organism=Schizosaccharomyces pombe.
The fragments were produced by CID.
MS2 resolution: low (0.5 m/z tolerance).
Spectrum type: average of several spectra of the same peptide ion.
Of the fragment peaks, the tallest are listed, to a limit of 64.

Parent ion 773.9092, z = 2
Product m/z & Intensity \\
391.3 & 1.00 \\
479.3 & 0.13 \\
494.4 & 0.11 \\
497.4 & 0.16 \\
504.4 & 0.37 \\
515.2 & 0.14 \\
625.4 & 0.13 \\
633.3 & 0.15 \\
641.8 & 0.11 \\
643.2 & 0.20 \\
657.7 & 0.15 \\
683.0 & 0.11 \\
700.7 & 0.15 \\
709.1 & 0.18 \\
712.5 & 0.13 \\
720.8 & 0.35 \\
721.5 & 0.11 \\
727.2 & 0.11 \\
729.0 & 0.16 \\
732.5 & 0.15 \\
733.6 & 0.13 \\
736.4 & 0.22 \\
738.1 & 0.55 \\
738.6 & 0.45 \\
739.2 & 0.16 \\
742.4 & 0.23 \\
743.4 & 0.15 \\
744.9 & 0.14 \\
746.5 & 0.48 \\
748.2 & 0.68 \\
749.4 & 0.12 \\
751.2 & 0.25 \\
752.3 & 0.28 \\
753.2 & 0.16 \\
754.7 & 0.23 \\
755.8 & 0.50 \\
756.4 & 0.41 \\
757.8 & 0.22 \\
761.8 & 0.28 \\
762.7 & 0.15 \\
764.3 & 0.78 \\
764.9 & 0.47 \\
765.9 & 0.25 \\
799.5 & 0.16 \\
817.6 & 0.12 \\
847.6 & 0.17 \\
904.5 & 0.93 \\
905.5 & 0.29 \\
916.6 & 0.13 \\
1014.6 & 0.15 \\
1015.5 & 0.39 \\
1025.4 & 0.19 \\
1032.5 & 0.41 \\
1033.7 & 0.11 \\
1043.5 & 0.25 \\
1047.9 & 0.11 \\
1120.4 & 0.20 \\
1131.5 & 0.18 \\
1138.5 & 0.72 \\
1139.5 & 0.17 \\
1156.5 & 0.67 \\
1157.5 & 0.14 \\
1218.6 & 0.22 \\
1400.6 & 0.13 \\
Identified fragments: 391.3 [y3], 504.4 [y4], 633.3 [y5], 748.2 [y6], 847.6 [y7], 904.5 [y8], 1032.5 [y9], 1131.5 [y10], 1218.6 [y11], 515.2 [b6], 643.2 [b7], 799.5 [b9], 1043.5 [b11], 1156.5 [b12], 1400.6 [b14], 1014.6 [y9-H2O], 497.4 [b6-H2O], 625.4 [b7-H2O], 1025.4 [b11-H2O], 1138.5 [b12-H2O], 764.9 [p-H2O++], 905.5 [y8 isotope], 1033.7 [y9 isotope], 1157.5 [b12 isotope]
Ranking:
#1 GASLSVQGVDELPFK	0.99
Share of listed intensity explained: 47%; Bond coverage: 10 of 14; Protein: Conserved oligomeric Golgi complex subunit 6 (cog6, O94677); Order not fixed by the main ion series: G1-L4, P13-F14